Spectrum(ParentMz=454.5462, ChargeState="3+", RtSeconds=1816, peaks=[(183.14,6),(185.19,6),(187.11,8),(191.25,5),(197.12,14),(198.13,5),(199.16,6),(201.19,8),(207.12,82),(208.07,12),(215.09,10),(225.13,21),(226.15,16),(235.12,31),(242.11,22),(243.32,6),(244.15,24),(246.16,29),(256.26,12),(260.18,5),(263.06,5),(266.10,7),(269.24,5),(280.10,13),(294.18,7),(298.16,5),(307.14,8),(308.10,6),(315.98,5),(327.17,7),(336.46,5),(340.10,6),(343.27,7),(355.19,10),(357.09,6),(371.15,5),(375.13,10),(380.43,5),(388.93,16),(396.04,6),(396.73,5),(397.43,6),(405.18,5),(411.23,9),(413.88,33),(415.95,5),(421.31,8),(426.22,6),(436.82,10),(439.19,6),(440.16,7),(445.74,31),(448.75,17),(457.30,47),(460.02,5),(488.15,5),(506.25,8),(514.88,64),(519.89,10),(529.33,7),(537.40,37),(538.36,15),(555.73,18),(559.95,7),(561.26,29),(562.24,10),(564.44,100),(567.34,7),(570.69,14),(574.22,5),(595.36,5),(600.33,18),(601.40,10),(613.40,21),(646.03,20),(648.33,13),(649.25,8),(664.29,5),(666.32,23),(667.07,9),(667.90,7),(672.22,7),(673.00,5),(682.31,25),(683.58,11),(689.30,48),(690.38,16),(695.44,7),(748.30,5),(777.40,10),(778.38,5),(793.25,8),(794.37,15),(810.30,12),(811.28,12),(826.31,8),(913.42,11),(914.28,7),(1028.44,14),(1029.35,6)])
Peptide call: AYVDSHQWEAR (firm)
PTMs: none; Formula: C60H84N18O19; Calculated mass: 1360.6160 Da; Precursor error: +0.6 ppm; Intensity explained: 41%; Backbone bonds with an ion: 9 of 10; Source protein: Small ribosomal subunit protein mS27 (Mrps27, Q8BK72); Observed mass: 1360.617 Da; Specificity: one end was not made by the enzyme; Order not fixed by the main ion series: A10-R11
Peak identities: {"a2": 207.12, "b2": 235.12, "y2": 246.16, "y3": 375.13, "y6 2+": 413.88, "y7 2+": 457.30, "y8 2+": 514.88, "y4": 561.26, "y4 iso1": 562.24, "y9 2+": 564.44, "y10 2+": 646.03, "y5": 689.30, "y5 iso1": 690.38, "y6": 826.31, "y7": 913.42, "y7 iso1": 914.28, "y8": 1028.44, "y8 iso1": 1029.35}

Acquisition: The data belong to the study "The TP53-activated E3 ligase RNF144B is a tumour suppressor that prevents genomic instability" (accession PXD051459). Sample organism: Mus musculus. The sample: material: oncogene-expressing (E1A, HRas G12V) mouse embryonic fibroblasts; genotype: Rnf144b knockdown (shRNA); medium: DMEM with 10% FBS. Protein digestion was performed with trypsin. Spectra were acquired by HCD fragmentation; the instrument was Orbitrap Eclipse. Fragment m/z values are accurate only to about 0.5.